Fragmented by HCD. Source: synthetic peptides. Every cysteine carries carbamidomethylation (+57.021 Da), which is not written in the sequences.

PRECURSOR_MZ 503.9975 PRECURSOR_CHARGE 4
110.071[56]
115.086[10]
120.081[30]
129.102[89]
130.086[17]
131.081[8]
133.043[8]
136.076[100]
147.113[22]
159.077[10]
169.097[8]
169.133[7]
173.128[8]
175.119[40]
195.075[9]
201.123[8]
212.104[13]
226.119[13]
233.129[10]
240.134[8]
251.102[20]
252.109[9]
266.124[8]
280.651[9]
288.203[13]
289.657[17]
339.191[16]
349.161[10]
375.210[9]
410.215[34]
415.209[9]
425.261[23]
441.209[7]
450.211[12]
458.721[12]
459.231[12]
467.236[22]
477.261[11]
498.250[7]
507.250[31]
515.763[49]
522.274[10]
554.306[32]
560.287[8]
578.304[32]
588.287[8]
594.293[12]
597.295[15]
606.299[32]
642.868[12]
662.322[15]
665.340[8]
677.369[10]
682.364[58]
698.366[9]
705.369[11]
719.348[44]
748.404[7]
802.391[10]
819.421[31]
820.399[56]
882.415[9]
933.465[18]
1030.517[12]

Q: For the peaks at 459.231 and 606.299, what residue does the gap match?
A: The step is 147.068; phenylalanine (F) has residue mass 147.068 and matches it.

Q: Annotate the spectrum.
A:
175.12 → y1 +R
288.20 → y2 +L
425.26 → y3 +H
554.31 → y4 +E
682.36 → y5 +Q
819.42 → y6 +H
410.22 → y6++
933.47 → y7 +N
467.24 → y7++
1030.52 → y8 +P
515.76 → y8++
597.30 → y9++ +Y
159.08 → b2 +TG
459.23 → b5 +SRG
606.30 → b6 +F
705.37 → b7 +V
820.40 → b8 +D
665.34 → y5-NH3
458.72 → y7-NH3++
507.25 → y8-NH3++
588.29 → b6-H2O
802.39 → b8-H2O
131.08 → a2
578.30 → a6
677.37 → a7
212.10 → internal PN
252.11 → internal NH
266.12 → internal HQ
349.16 → internal PNH
110.07 → imm H
120.08 → imm F
136.08 → imm Y

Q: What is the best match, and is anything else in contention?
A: TGSRGFVDYPNHQEHLR
Probability: 99%
Also possible: none found

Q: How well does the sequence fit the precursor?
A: Error in ppm: -0.2 (calculated m/z 503.9976).

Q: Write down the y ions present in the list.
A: y1, y2, y3, y4, y5, y6, y7, y8 and y9.

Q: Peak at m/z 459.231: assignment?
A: The signal at m/z 459.231 corresponds to b5, namely the first 5 residues (TGSRG), charge 1+.